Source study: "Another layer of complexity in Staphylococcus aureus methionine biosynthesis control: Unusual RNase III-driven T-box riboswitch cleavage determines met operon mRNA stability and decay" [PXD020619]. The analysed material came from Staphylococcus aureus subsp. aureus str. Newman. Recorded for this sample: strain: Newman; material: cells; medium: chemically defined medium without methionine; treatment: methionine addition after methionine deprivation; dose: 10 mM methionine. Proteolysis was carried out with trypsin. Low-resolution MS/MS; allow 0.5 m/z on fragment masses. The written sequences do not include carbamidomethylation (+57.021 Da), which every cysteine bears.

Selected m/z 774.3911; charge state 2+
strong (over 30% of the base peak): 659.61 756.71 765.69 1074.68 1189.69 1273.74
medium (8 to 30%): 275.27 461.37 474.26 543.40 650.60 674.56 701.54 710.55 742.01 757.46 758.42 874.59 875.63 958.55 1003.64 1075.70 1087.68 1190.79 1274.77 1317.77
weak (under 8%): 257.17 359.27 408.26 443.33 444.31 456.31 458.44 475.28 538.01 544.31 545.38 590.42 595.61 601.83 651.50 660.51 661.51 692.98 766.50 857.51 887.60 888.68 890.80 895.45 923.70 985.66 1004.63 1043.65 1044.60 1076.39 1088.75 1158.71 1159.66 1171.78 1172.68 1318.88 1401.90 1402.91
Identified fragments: 275.27 y2, 359.27 b3, 443.33 y4-H2O, 456.31 b4-H2O, 461.37 y4, 474.26 b4, 475.28 b4 iso1, 538.01 y10++, 545.38 b5, 590.42 y5, 595.61 y11++, 650.60 y12-H2O++, 659.61 y12++, 661.51 y6, 674.56 b6, 701.54 b13++, 757.46 y7-H2O, 758.42 y7-H2O iso1, 765.69 prec-H2O++, 857.51 y8-NH3, 874.59 y8, 875.63 y8 iso1, 887.60 b8, 888.68 b8 iso1, 958.55 b9, 985.66 y9-H2O, 1003.64 y9, 1004.63 y9 iso1, 1074.68 y10, 1075.70 y10 iso1, 1087.68 b10, 1088.75 b10 iso1, 1158.71 b11, 1159.66 b11 iso1, 1171.78 y11-H2O, 1189.69 y11, 1190.79 y11 iso1, 1273.74 b12, 1274.77 b12 iso1, 1317.77 y12, 1318.88 y12 iso1, 1401.90 b13, 1402.91 b13 iso1
Possible sequences:
#1 MVKDAEVNAEADKK	99%
Modified residues: none
Chemical formula: C64H110N18O24S
Theoretical neutral mass: 1546.7661 Da
Error: +1.0 ppm
Explained intensity: 79%
Bonds covered: 11 of 13
Taxon: Staphylococcus aureus
Order not fixed by the main ion series: M1-V2, V7-N8